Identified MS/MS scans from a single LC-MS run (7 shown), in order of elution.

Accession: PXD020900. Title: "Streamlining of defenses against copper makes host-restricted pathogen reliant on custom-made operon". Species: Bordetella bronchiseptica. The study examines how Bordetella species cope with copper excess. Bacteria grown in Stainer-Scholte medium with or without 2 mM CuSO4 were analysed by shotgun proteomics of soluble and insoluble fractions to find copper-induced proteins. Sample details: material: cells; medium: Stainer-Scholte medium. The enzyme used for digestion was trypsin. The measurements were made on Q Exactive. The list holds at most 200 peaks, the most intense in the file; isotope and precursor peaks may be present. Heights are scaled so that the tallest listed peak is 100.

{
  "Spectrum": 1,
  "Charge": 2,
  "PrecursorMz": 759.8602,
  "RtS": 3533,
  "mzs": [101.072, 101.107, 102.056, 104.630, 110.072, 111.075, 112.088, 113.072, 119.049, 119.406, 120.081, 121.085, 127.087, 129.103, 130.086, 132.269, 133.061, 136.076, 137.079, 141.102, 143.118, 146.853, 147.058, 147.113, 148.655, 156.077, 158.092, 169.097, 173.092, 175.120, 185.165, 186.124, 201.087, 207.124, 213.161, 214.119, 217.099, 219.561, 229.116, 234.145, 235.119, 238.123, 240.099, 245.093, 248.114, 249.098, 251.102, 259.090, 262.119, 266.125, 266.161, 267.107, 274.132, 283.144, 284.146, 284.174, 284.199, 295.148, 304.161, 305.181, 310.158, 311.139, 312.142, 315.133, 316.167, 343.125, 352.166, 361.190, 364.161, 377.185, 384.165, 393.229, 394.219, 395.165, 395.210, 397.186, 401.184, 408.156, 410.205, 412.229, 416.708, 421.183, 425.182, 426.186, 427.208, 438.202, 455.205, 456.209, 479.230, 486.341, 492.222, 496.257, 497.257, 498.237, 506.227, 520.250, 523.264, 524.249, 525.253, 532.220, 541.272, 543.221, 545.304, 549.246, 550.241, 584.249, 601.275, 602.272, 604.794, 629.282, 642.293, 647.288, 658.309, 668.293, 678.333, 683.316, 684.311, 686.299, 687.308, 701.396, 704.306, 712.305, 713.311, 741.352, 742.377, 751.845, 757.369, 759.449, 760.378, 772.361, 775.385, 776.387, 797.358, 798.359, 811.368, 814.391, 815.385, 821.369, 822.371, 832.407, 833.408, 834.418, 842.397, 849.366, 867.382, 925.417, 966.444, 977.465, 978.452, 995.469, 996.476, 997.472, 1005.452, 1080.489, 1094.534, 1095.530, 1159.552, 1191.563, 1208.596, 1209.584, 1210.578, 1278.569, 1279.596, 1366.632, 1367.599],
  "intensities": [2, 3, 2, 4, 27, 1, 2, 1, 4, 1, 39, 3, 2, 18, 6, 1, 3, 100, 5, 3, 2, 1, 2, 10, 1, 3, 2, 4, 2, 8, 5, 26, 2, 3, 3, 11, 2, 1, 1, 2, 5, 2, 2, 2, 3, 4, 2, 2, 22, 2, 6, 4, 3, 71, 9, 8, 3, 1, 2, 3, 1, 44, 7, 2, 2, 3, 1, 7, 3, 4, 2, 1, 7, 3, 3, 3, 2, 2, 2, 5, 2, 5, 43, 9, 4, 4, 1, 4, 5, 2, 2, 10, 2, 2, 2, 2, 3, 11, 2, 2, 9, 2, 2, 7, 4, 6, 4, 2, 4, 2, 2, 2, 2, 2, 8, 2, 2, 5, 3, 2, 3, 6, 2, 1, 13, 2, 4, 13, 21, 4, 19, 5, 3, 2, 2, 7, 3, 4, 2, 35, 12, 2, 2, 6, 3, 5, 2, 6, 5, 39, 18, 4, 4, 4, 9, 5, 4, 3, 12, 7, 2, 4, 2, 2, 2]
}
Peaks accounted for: 147.113 -> y1 +K; 284.174 -> y2 +H; 412.229 -> y3 +Q; 541.272 -> y4 +E; 678.333 -> y5 +H; 775.385 -> y6 +P; 832.407 -> y7 +G; 416.708 -> y7^2+; 995.469 -> y8 +Y; 498.237 -> y8^2+; 1094.534 -> y9 +V; 604.794 -> y10^2+ +N; 311.139 -> b2 +YF; 425.182 -> b3 +N; 524.249 -> b4 +V; 978.452 -> b8; 129.103 -> y1-H2O; 130.086 -> y1-NH3; 266.161 -> y2-H2O; 394.219 -> y3-H2O; 523.264 -> y4-H2O; 757.369 -> y6-H2O; 814.391 -> y7-H2O; 977.465 -> y8-H2O; 1191.563 -> y10-NH3; 408.156 -> b3-NH3; 283.144 -> a2; 397.186 -> a3; 496.257 -> a4; 186.124 -> int(NV-CO); 207.124 -> int(PH-CO); 214.119 -> int(NV); 235.119 -> int(PH); 249.098 -> int(HE-H2O); 262.119 -> int(FN); 266.125 -> int(QH); 267.107 -> int(HE); 361.190 -> int(FNV); 364.161 -> int(PHE); 377.185 -> int(NVY); 395.165 -> int(HEQ); 421.183 -> int(GPHE); 455.205 -> int(YGPH); 492.222 -> int(PHEQ); 629.282 -> int(PHEQH); 101.072 -> Q immonium; 101.107 -> K immonium; 102.056 -> E immonium; 110.072 -> H immonium; 120.081 -> F immonium; 136.076 -> Y immonium; 111.075 -> H immonium iso1; 121.085 -> F immonium iso1; 137.079 -> Y immonium iso1; 284.146 -> a2 iso1; 312.142 -> b2 iso1; 426.186 -> b3 iso1; 497.257 -> a4 iso1; 525.253 -> b4 iso1; 776.387 -> y6 iso1; 833.408 -> y7 iso1; 834.418 -> y7 iso2; 996.476 -> y8 iso1; 997.472 -> y8 iso2; 1095.530 -> y9 iso1
Candidate: YFNVYGPHEQHK - 99%
Chemical formula: C71H95N19O19
Bond coverage: 10 of 11
Source protein: ADP-L-glycero-D-manno-heptose-6-epimerase (hldD, Q7WGU9)
Stretches of unproven order: Y1-F2

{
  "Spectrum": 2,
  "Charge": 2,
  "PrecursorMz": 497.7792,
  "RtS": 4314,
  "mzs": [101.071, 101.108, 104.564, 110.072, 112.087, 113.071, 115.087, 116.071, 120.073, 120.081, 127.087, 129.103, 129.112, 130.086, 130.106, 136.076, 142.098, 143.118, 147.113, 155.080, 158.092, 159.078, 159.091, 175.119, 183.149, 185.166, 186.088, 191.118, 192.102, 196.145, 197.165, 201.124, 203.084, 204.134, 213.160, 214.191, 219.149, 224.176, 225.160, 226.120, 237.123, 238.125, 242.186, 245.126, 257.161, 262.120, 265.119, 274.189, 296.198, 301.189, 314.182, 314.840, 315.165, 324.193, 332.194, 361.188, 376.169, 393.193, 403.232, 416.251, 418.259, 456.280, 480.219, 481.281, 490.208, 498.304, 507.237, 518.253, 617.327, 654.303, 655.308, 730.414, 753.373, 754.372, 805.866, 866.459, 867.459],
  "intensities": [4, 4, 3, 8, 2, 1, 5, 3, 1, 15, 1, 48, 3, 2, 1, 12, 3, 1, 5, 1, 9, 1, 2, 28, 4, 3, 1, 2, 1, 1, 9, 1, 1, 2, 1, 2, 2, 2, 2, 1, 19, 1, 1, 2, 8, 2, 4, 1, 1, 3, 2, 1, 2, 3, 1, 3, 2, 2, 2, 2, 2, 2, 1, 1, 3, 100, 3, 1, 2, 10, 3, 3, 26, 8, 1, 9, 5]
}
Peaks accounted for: 175.119 -> y1 +R; 393.193 -> y3 +MS; 507.237 -> y4 +N; 654.303 -> y5 +F; 753.373 -> y6 +V; 866.459 -> y7 +I; 242.186 -> b2 +KI; 158.092 -> y1-NH3; 245.126 -> y2-NH3; 376.169 -> y3-NH3; 490.208 -> y4-NH3; 224.176 -> b2-H2O; 225.160 -> b2-NH3; 101.108 -> a1; 214.191 -> a2; 361.188 -> int(VFN); 112.087 -> R-NH3 immonium; 120.081 -> F immonium; 129.112 -> R immonium; 655.308 -> y5 iso1; 754.372 -> y6 iso1; 867.459 -> y7 iso1
Candidate: KIVFNMSR - 99%
Chemical formula: C44H75N13O11S
Bond coverage: 6 of 7
Source protein: 2-isopropylmalate synthase (leuA, A0ABR4RF75)
Stretches of unproven order: M6-S7
Likely co-fragmented peptide: TYLVDAQGK, charge 2, m/z 497.76; its peaks: 147.113 -> y1; 204.134 -> y2; 265.119 -> b2; 332.194 -> y3; 403.232 -> y4; 617.327 -> y6; 730.414 -> y7

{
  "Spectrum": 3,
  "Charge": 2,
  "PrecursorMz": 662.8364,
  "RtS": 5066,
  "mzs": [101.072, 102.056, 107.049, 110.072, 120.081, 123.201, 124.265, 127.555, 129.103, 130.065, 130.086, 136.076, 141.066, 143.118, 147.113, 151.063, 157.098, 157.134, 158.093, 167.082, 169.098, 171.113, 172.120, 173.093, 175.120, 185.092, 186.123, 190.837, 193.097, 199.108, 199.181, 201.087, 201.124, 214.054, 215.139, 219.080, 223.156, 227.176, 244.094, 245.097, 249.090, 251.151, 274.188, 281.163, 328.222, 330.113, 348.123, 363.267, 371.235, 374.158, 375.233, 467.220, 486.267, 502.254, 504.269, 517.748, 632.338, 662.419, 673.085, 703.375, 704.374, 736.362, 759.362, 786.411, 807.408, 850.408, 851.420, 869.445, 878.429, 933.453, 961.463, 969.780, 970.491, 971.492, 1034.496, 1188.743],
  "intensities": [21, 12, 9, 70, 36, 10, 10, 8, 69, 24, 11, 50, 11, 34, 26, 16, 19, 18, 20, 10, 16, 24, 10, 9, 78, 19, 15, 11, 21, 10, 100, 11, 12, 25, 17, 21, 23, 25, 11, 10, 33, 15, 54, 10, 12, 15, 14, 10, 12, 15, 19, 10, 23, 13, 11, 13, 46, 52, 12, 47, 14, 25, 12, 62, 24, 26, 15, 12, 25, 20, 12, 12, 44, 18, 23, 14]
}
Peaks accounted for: 175.120 -> y1 +R; 375.233 -> y3 +SI; 504.269 -> y4 +E; 632.338 -> y6 +GA; 703.375 -> y7 +A; 850.408 -> y8 +M(ox); 227.176 -> b2 +II; 328.222 -> b3 +T; 158.093 -> y1-NH3; 486.267 -> y4-H2O; 786.411 -> y8-CH4SO; 933.453 -> y9-CH4SO; 1034.496 -> y10-CH4SO; 199.181 -> a2; 102.056 -> E immonium; 704.374 -> y7 iso1
Candidate: IITM(ox)M(ox)AGAESIR - 99%
Chemical formula: C54H97N15O19S2
Bond coverage: 8 of 11
Source protein: Aspartate--tRNA(Asp/Asn) ligase (aspS, Q7WR42)
Stretches of unproven order: G7-A8, S10-I11

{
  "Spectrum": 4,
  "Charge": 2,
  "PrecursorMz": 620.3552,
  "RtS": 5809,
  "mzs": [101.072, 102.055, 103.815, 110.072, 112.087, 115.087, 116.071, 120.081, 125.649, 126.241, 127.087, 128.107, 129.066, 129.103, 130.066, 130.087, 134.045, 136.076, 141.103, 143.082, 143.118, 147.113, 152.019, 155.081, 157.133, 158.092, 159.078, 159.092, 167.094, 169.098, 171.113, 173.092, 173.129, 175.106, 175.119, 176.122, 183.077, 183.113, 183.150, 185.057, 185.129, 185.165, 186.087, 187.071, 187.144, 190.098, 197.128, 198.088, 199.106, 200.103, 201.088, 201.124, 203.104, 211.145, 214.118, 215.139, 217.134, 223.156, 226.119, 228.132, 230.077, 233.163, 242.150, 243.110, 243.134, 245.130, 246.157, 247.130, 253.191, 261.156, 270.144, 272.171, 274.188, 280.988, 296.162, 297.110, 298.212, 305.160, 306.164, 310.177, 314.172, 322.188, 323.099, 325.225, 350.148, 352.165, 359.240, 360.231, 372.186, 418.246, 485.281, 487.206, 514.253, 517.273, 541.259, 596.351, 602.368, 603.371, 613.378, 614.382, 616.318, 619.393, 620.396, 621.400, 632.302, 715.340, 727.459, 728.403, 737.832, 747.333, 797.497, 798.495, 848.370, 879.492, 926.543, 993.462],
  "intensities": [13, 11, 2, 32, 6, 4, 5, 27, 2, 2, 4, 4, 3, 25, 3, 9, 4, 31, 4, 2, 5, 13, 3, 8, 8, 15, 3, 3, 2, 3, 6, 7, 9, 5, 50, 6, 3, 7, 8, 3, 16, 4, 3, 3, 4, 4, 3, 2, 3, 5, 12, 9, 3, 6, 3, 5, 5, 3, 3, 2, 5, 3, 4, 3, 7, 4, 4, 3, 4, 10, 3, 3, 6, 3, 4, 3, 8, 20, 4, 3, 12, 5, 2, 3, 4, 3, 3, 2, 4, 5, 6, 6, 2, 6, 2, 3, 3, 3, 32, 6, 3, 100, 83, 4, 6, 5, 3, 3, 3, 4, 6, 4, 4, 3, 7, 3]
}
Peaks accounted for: 147.113 -> y1 +K; 613.378 -> y6; 797.497 -> y8 +AL; 926.543 -> y9 +E; 201.088 -> b2 +EA; 314.172 -> b3 +L; 514.253 -> b5 +EA; 129.103 -> y1-H2O; 130.087 -> y1-NH3; 596.351 -> y6-NH3; 183.077 -> b2-H2O; 296.162 -> b3-H2O; 102.055 -> a1; 173.092 -> a2; 112.087 -> R-NH3 immonium; 614.382 -> y6 iso1; 798.495 -> y8 iso1
Candidate: EALEALPGVGRK - 99%
Chemical formula: C54H94N16O17
Bond coverage: 6 of 11
Source protein: Endonuclease III (nth, A0ABR4RK34)
Stretches of unproven order: E1-A2, P7-R11

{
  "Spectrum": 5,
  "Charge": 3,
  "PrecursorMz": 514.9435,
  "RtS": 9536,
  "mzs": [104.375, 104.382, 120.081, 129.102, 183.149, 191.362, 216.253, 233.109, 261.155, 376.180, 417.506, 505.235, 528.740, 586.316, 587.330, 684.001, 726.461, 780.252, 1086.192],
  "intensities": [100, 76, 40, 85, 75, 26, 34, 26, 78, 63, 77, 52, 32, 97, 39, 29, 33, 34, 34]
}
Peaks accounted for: 261.155 -> y2 +NK; 376.180 -> y3 +D; 586.316 -> y5 +PL; 505.235 -> b5; 129.102 -> y1-H2O; 120.081 -> F immonium
Candidate: GKGFDPIEIPLDNK - 90%
Chemical formula: C70H111N17O22
Bond coverage: 4 of 13
Source protein: Glutaredoxin domain protein (L490_2831, A0ABR4RCJ5)
Stretches of unproven order: G1-D5, P6-I9, P10-L11, N13-K14

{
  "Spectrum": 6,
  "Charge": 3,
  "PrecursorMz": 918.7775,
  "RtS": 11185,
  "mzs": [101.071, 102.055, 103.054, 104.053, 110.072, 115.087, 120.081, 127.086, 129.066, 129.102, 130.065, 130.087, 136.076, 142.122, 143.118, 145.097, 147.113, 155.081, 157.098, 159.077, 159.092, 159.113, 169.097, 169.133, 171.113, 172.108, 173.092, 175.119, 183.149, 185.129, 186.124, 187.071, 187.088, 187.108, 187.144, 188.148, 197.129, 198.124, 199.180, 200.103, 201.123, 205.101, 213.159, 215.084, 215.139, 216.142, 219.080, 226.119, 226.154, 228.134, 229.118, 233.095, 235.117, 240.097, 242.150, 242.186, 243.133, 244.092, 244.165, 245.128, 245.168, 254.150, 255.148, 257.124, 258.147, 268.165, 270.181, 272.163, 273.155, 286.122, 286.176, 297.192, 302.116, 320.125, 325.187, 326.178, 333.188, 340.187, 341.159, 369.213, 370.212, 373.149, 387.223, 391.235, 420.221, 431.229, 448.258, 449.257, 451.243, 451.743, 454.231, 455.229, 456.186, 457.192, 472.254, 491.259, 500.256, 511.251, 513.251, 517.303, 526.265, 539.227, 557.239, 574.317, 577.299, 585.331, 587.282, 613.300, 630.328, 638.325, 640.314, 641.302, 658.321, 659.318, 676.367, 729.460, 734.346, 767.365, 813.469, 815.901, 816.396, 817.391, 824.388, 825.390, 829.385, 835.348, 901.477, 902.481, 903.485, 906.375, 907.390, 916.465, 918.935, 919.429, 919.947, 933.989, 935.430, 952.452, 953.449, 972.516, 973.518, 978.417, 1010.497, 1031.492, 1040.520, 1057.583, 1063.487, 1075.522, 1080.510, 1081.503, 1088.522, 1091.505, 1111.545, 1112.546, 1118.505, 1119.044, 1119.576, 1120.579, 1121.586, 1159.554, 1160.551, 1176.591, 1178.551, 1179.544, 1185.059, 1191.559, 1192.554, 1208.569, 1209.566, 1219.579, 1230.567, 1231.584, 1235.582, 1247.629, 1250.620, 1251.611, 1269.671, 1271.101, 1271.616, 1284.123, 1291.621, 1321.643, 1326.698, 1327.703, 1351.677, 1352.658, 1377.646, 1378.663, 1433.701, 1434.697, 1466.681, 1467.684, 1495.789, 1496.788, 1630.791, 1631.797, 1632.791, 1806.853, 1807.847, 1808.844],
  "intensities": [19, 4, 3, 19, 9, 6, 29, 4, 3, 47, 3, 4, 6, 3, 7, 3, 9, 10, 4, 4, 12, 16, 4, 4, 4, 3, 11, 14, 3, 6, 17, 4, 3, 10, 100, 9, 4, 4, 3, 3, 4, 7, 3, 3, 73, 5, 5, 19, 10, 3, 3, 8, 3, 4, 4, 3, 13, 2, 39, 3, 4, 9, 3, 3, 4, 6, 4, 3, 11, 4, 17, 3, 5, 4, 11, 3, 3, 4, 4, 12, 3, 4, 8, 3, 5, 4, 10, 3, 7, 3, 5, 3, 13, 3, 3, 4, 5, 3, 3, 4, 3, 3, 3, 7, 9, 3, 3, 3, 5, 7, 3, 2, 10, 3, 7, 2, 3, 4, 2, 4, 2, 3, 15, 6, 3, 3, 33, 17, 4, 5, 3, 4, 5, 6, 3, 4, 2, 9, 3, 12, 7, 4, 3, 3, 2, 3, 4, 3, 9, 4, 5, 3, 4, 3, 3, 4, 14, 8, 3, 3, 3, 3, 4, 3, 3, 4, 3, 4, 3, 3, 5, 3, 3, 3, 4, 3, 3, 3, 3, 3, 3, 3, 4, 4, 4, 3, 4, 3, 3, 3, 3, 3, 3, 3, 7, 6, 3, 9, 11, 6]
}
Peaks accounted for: 147.113 -> y1 +K; 244.165 -> y2 +P; 391.235 -> y3 +F; 448.258 -> y4 +G; 577.299 -> y5 +E; 676.367 -> y6 +V; 901.477 -> y8 +PQ; 451.243 -> y8^2+; 972.516 -> y9 +A; 1119.576 -> y10 +F; 1250.620 -> y11 +M; 1351.677 -> y12 +T; 1806.853 -> y16; 1075.522 -> y20^2+; 1119.044 -> y21^2+ +S; 215.139 -> b2 +TL; 286.176 -> b3 +A; 387.223 -> b4 +T; 129.102 -> y1-H2O; 130.087 -> y1-NH3; 226.154 -> y2-H2O; 431.229 -> y4-NH3; 197.129 -> b2-H2O; 268.165 -> b3-H2O; 369.213 -> b4-H2O; 500.256 -> b5-H2O; 587.282 -> b6-H2O; 658.321 -> b7-H2O; 1080.510 -> b21-H2O^2+; 187.144 -> a2; 127.086 -> int(PG-CO); 145.097 -> int(AT-CO); 155.081 -> int(PG); 159.077 -> int(SA); 169.097 -> int(AP); 173.092 -> int(AT); 185.129 -> int(LA); 186.124 -> int(GK); 187.071 -> int(EG); 198.124 -> int(PQ-CO); 201.123 -> int(VE-CO); 205.101 -> int(TM-CO); 215.084 -> int(TM-H2O); 219.080 -> int(MS); 226.119 -> int(PQ); 228.134 -> int(QV); 229.118 -> int(VE); 233.095 -> int(TM); 245.128 -> int(FP); 273.155 -> int(SGK); 302.116 -> int(WD); 320.125 -> int(TMS); 325.187 -> int(PQV); 341.159 -> int(PGW); 454.231 -> int(PQVE); 456.186 -> int(PGWD); 511.251 -> int(PQVEG); 557.239 -> int(PGWDT); 101.071 -> Q immonium; 102.055 -> E immonium; 104.053 -> M immonium; 120.081 -> F immonium; 159.092 -> W immonium; 188.148 -> a2 iso1; 216.142 -> b2 iso1; 245.168 -> y2 iso1; 451.743 -> y8^2+ iso1; 457.192 -> int(PGWD) iso1; 902.481 -> y8 iso1; 903.485 -> y8 iso2; 973.518 -> y9 iso1; 1120.579 -> y10 iso1; 1121.586 -> y10 iso2; 1807.847 -> y16 iso1; 1808.844 -> y16 iso2
Candidate: TLATMSASGKPGWDTMFAPQVEGFPK - 99%
Chemical formula: C124H188N30O37S2
Bond coverage: 17 of 25
Source protein: Acetylornithine aminotransferase 2 (argD2, Q7WDN7)
Stretches of unproven order: T1-L2, A7-K10, P11-D14, P19-Q20

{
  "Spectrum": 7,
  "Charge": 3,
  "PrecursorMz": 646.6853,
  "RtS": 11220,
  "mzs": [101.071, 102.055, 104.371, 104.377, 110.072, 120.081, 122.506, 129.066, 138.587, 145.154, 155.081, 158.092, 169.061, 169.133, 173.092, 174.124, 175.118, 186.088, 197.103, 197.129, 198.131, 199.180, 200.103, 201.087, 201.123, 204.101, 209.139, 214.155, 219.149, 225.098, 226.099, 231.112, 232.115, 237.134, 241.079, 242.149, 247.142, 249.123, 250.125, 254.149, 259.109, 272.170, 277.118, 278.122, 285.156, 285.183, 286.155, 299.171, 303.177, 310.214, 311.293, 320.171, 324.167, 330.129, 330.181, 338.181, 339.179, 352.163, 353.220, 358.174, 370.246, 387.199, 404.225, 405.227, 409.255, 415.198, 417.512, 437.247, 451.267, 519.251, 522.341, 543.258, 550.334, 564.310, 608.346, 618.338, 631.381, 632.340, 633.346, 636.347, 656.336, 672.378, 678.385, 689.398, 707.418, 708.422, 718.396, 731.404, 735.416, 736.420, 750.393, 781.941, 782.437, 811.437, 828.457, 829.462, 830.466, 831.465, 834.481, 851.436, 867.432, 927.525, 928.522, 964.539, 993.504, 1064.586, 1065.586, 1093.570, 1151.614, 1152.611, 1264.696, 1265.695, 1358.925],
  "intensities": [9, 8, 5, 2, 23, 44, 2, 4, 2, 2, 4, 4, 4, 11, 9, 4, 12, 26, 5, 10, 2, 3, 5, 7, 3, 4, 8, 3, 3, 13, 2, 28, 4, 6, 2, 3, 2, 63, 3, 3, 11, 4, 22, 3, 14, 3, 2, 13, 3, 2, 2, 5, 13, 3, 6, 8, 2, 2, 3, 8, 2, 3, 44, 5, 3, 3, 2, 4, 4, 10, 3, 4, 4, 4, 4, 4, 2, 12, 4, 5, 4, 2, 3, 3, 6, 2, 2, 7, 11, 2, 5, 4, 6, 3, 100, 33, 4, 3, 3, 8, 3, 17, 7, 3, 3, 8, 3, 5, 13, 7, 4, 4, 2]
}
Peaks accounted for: 175.118 -> y1 +R; 303.177 -> y3 +GA; 404.225 -> y4 +T; 519.251 -> y5 +D; 632.340 -> y6 +L; 731.404 -> y7 +V; 828.457 -> y8 +P; 927.525 -> y9 +V; 1064.586 -> y10 +H; 1151.614 -> y11 +S; 1264.696 -> y12 +L; 689.398 -> y13^2+ +L; 781.941 -> y15^2+ +GQ; 277.118 -> b2 +EF; 158.092 -> y1-NH3; 387.199 -> y4-NH3; 811.437 -> y8-NH3; 259.109 -> b2-H2O; 358.174 -> b3-H2O; 415.198 -> b4-H2O; 543.258 -> b5-H2O; 656.336 -> b6-H2O; 1093.570 -> b10-NH3; 102.055 -> a1; 249.123 -> a2; 129.066 -> int(GA); 169.133 -> int(VP-CO); 186.088 -> int(GQ); 197.103 -> int(SH-CO); 197.129 -> int(VP); 201.123 -> int(LS); 209.139 -> int(HV-CO); 214.155 -> int(QL-CO); 219.149 -> int(FV-CO); 225.098 -> int(SH); 237.134 -> int(HV); 242.149 -> int(QL); 247.142 -> int(FV); 285.156 -> int(VGQ); 299.171 -> int(GQL); 310.214 -> int(PVL); 320.171 -> int(LSH-H2O); 324.167 -> int(SHV); 338.181 -> int(LSH); 437.247 -> int(LSHV); 451.267 -> int(LLSH); 101.071 -> Q immonium; 110.072 -> H immonium; 120.081 -> F immonium; 198.131 -> int(VP) iso1; 226.099 -> int(SH) iso1; 250.125 -> a2 iso1; 278.122 -> b2 iso1; 405.227 -> y4 iso1; 633.346 -> y6 iso1; 782.437 -> y15^2+ iso1; 829.462 -> y8 iso1; 830.466 -> y8 iso2; 831.465 -> y8 iso3; 928.522 -> y9 iso1; 1065.586 -> y10 iso1; 1152.611 -> y11 iso1; 1265.695 -> y12 iso1
Candidate: EFVGQLLSHVPVLDTGAR - 99%
Chemical formula: C87H140N24O26
Bond coverage: 14 of 17
Source protein: Sulfate-binding protein (sbp, A0ABR4R9Y7)
Stretches of unproven order: E1-F2, G4-Q5, G16-A17